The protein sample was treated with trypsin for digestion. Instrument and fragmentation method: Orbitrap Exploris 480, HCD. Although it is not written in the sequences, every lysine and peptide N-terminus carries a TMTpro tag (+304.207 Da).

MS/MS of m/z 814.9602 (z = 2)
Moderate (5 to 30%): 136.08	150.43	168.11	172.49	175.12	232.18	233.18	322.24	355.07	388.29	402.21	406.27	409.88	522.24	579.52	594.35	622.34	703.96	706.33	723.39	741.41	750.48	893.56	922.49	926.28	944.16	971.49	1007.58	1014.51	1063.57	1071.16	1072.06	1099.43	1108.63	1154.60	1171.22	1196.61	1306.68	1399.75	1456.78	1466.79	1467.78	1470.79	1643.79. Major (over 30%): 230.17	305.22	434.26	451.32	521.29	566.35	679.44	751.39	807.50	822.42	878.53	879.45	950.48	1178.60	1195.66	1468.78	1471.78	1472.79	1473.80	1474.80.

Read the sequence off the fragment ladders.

The neutral mass is 1627.906 Da for the 2+ precursor at m/z 814.9602.

y ions in order from the C-terminus, measured from water plus a proton (19.018):
y1 451.32: +432.30 = K(+304.21)
y2 566.35: +115.03 = D
y3 679.44: +113.09 = L/I
y4 750.48: +71.04 = A
y5 807.50: +57.02 = G
y6 878.53: +71.03 = A
y7 1007.58: +129.05 = E
y8 1108.63: +101.05 = T
y9 1195.66: +87.03 = S
MH+ - last y ion: 433.25 = E with the terminal +304.21

The b ladder begins at 1.007 (a proton) and is read from the N-terminus:
b1 434.26: +433.25 = E with the terminal +304.21
b2 521.29: +87.03 = S
b3 622.34: +101.05 = T
b4 751.39: +129.05 = E
b5 822.42: +71.03 = A
b6 879.45: +57.03 = G
b7 950.48: +71.03 = A
b8 1063.57: +113.09 = L/I
b9 1178.60: +115.03 = D
Remainder from the last b ion to MH+ minus water: 432.30 = K(+304.21)

The matched sequence, ESTEAGALDK, has a theoretical mass of 1627.891 Da. Caveat: nothing in these steps tells L from I.

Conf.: 0.99
Assigned peaks: tag ion = 305.22, a1 = 406.27, b1 = 434.26, y1 = 451.32, b2 = 521.29, y2 = 566.35, a3 = 594.35, b3 = 622.34, y3 = 679.44, a4 = 723.39, y4 = 750.48, b4 = 751.39, y5 = 807.50, b5 = 822.42, y6 = 878.53, b6 = 879.45, a7 = 922.49, b7 = 950.48, y7 = 1007.58, b8 = 1063.57, y8 = 1108.63, b9 = 1178.60, y9 = 1195.66